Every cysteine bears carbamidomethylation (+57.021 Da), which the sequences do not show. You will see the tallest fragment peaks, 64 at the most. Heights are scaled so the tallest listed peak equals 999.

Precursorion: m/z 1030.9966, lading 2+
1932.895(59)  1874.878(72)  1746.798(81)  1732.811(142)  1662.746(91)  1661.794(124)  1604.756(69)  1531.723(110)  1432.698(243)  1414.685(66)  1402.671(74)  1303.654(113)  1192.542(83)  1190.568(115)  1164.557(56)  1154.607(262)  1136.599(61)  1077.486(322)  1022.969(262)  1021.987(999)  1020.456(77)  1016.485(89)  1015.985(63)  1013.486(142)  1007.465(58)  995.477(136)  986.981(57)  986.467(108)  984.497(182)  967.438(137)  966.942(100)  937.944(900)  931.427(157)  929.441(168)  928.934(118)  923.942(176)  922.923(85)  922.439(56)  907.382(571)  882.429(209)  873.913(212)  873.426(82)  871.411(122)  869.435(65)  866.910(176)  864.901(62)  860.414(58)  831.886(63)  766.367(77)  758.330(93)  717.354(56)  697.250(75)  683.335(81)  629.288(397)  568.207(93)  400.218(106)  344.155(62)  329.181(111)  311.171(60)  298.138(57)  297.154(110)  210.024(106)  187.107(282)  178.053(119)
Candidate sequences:
1) KAEAGGDELLGLPLESQQPA and a calcium ion in place of two protons (+37.947 Da), position not fixed by the fragments - 0.90
Precursor neutral mass: 2059.979 Da
Ion assignments:
| m/z | ion |
|---|---|
| 187.107 | y(2) |
| 697.250 | y(6) |
| 907.382 | y(8) |
| 1020.456 | y(9) |
| 1077.486 | y(10) |
| 1190.568 | y(11) |
| 1303.654 | y(12) |
| 1432.698 | y(13) |
| 1604.756 | y(15) |
| 1732.811 | y(17) |
| 1932.895 | y(19) |
| 329.181 | b(3) |
| 400.218 | b(4) |
| 629.288 | b(7) |
| 758.330 | b(8) |
| 871.411 | b(9) |
| 984.497 | b(10) |
| 1154.607 | b(12) |
| 1531.723 | b(15) |
| 766.367 | b(15)(2+) |
| 873.913 | b(17)(2+) |
| 1874.878 | b(18) |
| 937.944 | b(18)(2+) |
| 986.467 | b(19)(2+) |
| 297.154 | y(3)-H2O |
| 298.138 | y(3)-NH3 |
| 1414.685 | y(13)-H2O |
| 311.171 | b(3)-H2O |
| 1136.599 | b(12)-H2O |
| 864.901 | b(17)-H2O(2+) |
| 928.934 | b(18)-H2O(2+) |
| 1021.987 | p-H2O(2+) |
| 344.155 | int(SQQ) |
| 929.441 | b(18)-H2O(2+) M+1 |

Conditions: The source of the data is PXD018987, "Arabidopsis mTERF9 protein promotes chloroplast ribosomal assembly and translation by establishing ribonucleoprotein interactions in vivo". Species: Arabidopsis thaliana. The protein sample was treated with trypsin for digestion. The instrument was Q Exactive.